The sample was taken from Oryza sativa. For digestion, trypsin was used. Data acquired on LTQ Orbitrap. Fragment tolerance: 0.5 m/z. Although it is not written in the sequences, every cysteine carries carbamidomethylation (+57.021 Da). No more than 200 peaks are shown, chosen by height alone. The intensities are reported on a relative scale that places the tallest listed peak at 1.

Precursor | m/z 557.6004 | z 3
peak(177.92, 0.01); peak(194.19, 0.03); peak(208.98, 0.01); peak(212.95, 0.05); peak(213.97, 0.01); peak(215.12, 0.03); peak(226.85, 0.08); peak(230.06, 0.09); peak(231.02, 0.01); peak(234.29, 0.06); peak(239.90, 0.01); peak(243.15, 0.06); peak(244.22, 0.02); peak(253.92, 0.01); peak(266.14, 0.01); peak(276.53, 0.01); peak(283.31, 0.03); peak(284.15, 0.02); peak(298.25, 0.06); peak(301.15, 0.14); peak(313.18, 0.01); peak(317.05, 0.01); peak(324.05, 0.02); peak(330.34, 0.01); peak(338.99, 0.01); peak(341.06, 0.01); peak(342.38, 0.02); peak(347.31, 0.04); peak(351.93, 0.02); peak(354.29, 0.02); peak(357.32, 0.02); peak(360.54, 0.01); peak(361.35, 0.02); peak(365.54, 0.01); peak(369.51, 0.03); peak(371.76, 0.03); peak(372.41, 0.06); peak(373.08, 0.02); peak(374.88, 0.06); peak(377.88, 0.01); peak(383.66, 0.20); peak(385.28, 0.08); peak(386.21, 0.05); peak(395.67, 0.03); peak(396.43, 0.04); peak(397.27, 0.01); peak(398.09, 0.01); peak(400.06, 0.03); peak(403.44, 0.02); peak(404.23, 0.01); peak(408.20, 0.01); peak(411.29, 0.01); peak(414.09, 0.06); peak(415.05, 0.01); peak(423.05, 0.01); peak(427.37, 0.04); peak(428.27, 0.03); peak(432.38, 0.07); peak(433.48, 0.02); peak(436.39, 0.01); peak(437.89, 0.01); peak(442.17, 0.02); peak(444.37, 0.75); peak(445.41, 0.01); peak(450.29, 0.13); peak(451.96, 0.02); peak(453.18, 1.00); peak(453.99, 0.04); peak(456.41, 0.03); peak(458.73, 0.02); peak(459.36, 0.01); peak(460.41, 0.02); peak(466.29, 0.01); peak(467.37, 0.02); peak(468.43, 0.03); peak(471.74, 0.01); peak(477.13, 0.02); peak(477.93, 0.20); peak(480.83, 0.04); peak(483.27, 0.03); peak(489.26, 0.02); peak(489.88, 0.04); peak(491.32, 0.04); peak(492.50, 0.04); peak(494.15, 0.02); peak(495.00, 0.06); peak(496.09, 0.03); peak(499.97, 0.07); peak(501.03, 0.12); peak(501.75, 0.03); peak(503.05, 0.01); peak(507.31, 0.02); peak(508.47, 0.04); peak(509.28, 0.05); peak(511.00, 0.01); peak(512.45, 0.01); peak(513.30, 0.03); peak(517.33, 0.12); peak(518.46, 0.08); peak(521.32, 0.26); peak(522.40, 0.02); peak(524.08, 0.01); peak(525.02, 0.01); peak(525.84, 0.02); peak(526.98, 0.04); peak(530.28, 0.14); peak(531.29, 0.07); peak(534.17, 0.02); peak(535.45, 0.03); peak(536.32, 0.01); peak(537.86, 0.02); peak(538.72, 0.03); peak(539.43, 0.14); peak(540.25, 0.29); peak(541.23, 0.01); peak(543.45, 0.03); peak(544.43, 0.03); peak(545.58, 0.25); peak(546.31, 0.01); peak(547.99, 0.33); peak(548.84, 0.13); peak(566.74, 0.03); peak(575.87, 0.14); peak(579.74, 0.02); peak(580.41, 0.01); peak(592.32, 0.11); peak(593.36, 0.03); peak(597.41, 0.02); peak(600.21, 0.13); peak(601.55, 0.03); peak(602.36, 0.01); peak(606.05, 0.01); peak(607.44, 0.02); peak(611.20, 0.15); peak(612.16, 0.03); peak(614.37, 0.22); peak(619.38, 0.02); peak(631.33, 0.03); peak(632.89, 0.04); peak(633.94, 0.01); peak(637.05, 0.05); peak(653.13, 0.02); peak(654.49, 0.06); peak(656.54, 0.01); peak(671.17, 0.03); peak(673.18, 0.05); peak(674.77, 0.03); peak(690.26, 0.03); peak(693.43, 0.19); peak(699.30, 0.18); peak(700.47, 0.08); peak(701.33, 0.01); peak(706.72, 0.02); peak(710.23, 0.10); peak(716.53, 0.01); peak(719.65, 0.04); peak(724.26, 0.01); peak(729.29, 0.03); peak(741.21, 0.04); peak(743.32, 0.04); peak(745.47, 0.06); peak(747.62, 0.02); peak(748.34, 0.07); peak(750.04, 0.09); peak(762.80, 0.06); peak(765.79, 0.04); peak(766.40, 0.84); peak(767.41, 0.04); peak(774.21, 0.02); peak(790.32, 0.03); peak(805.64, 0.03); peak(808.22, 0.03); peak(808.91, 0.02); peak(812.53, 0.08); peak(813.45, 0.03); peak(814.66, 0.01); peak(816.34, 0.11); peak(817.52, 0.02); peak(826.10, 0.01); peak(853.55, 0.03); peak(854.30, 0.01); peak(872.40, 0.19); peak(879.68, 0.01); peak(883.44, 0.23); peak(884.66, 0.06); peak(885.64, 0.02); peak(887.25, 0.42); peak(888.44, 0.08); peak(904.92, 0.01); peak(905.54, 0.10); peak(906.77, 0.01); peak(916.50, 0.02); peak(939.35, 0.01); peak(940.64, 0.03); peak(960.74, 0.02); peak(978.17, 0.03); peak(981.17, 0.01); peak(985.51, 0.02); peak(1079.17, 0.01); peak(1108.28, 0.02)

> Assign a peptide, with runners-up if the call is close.
IGHVETEPDTAASESK
How sure: 99%

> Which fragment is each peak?
234.29	y2
450.29	y4
521.32	y5
592.32	y6
693.43	y7
905.54	y9
453.18	y9²⁺
501.03	y14³⁺
766.40	b7
383.66	b7²⁺
540.25	b10²⁺
575.87	b11²⁺
611.20	b12²⁺
444.37	y9-H2O²⁺
522.40	y5+i
593.36	y6+i
767.41	b7+i

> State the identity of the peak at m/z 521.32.
The identity of the m/z 521.32 peak is y5: the last 5 residues (ASESK), charge 1+.

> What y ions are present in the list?
y2, y4, y5, y6, y7, y9 and y14.

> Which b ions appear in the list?
b7, b10, b11 and b12.